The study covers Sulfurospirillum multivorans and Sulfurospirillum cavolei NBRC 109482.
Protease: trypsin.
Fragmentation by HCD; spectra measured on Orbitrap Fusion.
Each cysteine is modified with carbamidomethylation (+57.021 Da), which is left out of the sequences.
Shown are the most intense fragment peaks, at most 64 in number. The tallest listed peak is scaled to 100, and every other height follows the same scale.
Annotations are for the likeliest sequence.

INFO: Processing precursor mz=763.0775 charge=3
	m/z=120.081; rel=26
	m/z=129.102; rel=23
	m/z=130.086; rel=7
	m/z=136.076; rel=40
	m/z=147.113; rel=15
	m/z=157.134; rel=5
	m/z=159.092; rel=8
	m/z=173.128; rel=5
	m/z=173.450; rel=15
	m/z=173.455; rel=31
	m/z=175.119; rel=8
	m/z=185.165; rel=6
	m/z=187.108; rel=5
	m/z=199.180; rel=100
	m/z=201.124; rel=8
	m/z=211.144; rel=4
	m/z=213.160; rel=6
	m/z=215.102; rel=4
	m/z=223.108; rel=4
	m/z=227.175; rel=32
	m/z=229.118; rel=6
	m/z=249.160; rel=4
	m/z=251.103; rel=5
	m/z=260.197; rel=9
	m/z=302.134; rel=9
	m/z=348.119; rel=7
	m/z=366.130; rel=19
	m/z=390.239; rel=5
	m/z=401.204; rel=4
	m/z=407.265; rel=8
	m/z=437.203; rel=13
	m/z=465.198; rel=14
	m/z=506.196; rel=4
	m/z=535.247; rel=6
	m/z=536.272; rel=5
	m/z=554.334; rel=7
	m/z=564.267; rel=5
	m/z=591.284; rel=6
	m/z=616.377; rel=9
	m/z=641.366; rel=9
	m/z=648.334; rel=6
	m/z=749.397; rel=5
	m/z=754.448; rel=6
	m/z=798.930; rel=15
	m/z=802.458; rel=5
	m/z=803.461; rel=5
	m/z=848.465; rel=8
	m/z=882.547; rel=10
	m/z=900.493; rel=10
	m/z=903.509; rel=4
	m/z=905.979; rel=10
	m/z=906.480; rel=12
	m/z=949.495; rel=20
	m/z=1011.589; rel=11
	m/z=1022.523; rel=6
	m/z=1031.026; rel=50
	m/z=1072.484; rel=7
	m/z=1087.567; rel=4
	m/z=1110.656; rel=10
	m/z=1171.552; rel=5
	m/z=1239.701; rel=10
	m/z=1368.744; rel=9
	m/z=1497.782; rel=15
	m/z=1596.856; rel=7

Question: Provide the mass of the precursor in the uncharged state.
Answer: Subtract 1.00728 from the m/z and multiply the result by 3: 2286.211 Da.

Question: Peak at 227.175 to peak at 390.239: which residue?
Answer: They sit 163.064 apart, and that matches tyrosine (Y) (residue mass 163.063).

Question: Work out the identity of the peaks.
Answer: y1 = 147.113; y2 = 260.197; y3 = 407.265; y4 = 554.334; y5 = 641.366; y6 = 754.448; y7 = 882.547; y8 = 1011.589; y9 = 1110.656; y10 = 1239.701; y11 = 1368.744; y12 = 1497.782; y12^2 = 749.397; y13 = 1596.856; y13^2 = 798.930; y14^2 = 848.465; y15^2 = 905.979; y16^2 = 949.495; y17^2 = 1031.026; y18^2 = 1087.567; b2 = 227.175; b3 = 390.239; y1-H2O = 129.102; y1-NH3 = 130.086; a2 = 199.180; int(LS-CO) = 173.128; int(DV-CO) = 187.108; int(LS) = 201.124; int(DV) = 215.102; int(YS-CO) = 223.108; int(VE) = 229.118; int(YS) = 251.103; int(SDV) = 302.134; int(YSD-H2O) = 348.119; int(YSD) = 366.130; int(SDVV) = 401.204; int(YSDV) = 465.198; immonium F = 120.081; immonium Y = 136.076; y15^2 13C = 906.480

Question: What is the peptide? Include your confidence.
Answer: LIYSDVVEEEVEKLSFFLK
Conf.: 0.99